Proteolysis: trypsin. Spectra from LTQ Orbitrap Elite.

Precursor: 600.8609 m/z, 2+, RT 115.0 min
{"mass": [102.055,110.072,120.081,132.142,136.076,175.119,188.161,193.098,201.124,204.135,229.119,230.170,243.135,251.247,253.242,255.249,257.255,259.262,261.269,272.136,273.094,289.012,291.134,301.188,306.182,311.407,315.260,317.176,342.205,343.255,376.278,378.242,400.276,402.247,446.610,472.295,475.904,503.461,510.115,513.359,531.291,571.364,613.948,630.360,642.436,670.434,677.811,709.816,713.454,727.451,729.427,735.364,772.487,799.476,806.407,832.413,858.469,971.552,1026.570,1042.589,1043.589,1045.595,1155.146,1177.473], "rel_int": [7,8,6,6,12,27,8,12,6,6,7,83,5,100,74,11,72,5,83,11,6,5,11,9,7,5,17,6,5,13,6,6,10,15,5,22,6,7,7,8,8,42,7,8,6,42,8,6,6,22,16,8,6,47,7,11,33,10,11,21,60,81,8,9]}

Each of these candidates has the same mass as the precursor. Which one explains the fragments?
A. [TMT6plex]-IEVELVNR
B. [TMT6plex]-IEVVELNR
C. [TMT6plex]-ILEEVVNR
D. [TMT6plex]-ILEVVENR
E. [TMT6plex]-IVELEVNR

B. Looking at matched b and y ions, we get 7 for A, 11 for B, 3 for C, 3 for D and 5 for E.

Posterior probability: 0.99
What each peak is: 102.055 imm(E), 175.119 y1, 230.170 intact tag, 272.136 y2-NH3, 315.260 a1, 342.205 int. VEL, 343.255 b1, 402.247 y3, 472.295 b2, 531.291 y4, 571.364 b3, 630.360 y5, 642.436 a4, 670.434 b4, 729.427 y6, 799.476 b5, 858.469 y7